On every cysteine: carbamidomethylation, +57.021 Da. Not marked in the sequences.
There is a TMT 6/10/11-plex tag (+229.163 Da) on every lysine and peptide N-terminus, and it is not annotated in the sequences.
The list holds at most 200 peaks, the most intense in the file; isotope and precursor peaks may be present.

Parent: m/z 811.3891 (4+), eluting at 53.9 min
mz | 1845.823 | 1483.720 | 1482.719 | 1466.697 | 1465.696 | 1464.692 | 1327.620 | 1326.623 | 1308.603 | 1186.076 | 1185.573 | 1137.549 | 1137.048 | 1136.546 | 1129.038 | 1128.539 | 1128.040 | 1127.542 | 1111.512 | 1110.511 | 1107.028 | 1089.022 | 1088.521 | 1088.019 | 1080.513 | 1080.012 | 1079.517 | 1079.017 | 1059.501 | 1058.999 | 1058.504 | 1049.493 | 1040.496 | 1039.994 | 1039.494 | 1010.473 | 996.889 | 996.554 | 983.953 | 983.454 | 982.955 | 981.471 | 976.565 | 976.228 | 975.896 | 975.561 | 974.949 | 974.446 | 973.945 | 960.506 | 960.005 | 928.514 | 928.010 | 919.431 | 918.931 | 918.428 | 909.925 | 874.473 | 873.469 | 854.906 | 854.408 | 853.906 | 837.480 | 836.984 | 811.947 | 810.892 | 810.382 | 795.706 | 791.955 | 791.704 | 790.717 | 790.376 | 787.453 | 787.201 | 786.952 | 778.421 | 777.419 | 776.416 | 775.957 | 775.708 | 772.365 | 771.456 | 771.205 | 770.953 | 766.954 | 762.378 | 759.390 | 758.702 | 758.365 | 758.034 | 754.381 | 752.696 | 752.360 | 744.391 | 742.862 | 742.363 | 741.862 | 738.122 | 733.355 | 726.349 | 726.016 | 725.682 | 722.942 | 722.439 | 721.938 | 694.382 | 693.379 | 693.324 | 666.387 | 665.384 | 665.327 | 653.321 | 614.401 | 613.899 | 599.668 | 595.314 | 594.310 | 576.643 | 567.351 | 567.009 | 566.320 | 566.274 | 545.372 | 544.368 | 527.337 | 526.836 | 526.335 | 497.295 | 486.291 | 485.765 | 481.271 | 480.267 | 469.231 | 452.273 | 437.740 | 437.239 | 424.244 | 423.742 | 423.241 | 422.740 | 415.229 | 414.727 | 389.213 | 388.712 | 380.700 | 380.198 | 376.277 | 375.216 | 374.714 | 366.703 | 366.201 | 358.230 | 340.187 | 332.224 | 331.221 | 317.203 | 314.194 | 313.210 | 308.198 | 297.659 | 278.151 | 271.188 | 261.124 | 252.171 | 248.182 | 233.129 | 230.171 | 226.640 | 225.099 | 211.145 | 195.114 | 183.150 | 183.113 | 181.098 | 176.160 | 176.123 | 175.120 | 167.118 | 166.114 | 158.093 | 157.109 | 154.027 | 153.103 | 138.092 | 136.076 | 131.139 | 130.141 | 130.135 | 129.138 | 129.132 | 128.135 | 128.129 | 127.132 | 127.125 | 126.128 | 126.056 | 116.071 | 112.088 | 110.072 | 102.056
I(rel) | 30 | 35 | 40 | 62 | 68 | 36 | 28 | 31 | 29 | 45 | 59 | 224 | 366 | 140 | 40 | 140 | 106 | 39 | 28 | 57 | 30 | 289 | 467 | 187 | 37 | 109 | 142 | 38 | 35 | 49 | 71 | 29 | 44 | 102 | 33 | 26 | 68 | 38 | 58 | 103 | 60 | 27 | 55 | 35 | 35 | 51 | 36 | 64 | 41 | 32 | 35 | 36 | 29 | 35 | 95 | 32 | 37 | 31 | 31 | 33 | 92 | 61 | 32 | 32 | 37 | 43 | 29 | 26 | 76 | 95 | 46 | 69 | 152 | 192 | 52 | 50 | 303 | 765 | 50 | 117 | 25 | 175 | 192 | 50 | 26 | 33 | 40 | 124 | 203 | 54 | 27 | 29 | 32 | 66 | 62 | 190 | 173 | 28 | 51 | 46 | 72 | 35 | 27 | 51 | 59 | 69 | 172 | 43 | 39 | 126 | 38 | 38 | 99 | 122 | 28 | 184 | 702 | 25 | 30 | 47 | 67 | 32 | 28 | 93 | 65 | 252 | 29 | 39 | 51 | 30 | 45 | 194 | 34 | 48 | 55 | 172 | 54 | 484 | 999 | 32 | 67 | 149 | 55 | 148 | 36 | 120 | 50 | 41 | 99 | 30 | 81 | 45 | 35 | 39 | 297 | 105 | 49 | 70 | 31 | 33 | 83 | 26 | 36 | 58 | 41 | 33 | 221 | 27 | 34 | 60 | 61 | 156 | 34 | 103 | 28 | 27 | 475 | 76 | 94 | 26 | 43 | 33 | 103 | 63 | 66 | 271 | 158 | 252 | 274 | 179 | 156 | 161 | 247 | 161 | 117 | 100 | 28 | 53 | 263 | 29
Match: SYNVT[+79.9663]PPPIEESHPYFHEIYSDRR, confident, 99%
Modified residues: phosphorylation on T5
Mass error: +6.2 ppm
From protein: Bisphosphoglycerate mutase (Bpgm, P15327)
Position in protein: 118-141
Order not shown by the fragments: T5-P6, S12-H13, P14-D22
Fragment matches:
m/z 175.120: y1+
m/z 331.221: y2+
m/z 166.114: y2++
m/z 1482.719: y11+
m/z 741.862: y11++
m/z 853.906: y13++
m/z 918.428: y14++
m/z 982.955: y15++
m/z 1039.494: y16++
m/z 1088.019: y17++
m/z 725.682: y17+++
m/z 1136.546: y18++
m/z 758.034: y18+++
m/z 317.203: b1+
m/z 480.267: b2+
m/z 594.310: b3+
m/z 693.379: b4+
m/z 157.109: y1-H2O+
m/z 158.093: y1-NH3+
m/z 313.210: y2-H2O+
m/z 314.194: y2-NH3+
m/z 1058.504: y8-NH3+
m/z 1465.696: y11-NH3+
m/z 733.355: y11-NH3++
m/z 973.945: y15-H2O++
m/z 974.446: y15-NH3++
m/z 1079.017: y17-H2O++
m/z 1127.542: y18-H2O++
m/z 1128.040: y18-NH3++
m/z 776.416: b5-H3PO4+
m/z 873.469: b6-H3PO4+
m/z 452.273: a2+
m/z 566.320: a3+
m/z 665.384: a4+
m/z 308.198: int(PPI)
m/z 340.187: int(PIE)
m/z 437.239: int(PPIE)
m/z 469.231: int(PIEE)
m/z 653.321: int(PPIEES)
m/z 693.324: int(PIEESH)
m/z 102.056: imm E
m/z 110.072: imm H
m/z 112.088: imm R-NH3
m/z 136.076: imm Y
m/z 230.171: cleaved tag
m/z 126.128: reporter
m/z 127.125: reporter
m/z 127.132: reporter
m/z 128.129: reporter
m/z 128.135: reporter
m/z 129.132: reporter
m/z 129.138: reporter
m/z 130.135: reporter
m/z 130.141: reporter
m/z 131.139: reporter
m/z 176.123: y1+ isotope
m/z 332.224: y2+ isotope
m/z 481.271: b2+ isotope
m/z 595.314: b3+ isotope
m/z 666.387: a4+ isotope
m/z 694.382: b4+ isotope
m/z 726.016: y17+++ isotope
m/z 726.349: y17+++ 2nd isotope
m/z 742.363: y11++ isotope
m/z 742.862: y11++ 2nd isotope
m/z 777.419: b5-H3PO4+ isotope
m/z 778.421: b5-H3PO4+ 2nd isotope
m/z 854.408: y13++ isotope
m/z 854.906: y13++ 2nd isotope
m/z 874.473: b6-H3PO4+ isotope
m/z 974.949: y15-NH3++ isotope
m/z 983.454: y15++ isotope
m/z 983.953: y15++ 2nd isotope
m/z 1059.501: y8-NH3+ isotope
m/z 1088.521: y17++ isotope
m/z 1089.022: y17++ 2nd isotope
m/z 1128.539: y18-NH3++ isotope
m/z 1129.038: y18-NH3++ 2nd isotope
m/z 1137.048: y18++ isotope
m/z 1137.549: y18++ 2nd isotope
m/z 1466.697: y11-NH3+ isotope
m/z 1483.720: y11+ isotope

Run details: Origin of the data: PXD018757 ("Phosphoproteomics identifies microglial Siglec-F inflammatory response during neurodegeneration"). Sample species: Mus musculus. Recorded for this sample: method: TMT labelled, phosphopeptide enrichment, LC-MS/MS. Proteolysis: trypsin. Fragment ions were generated by HCD.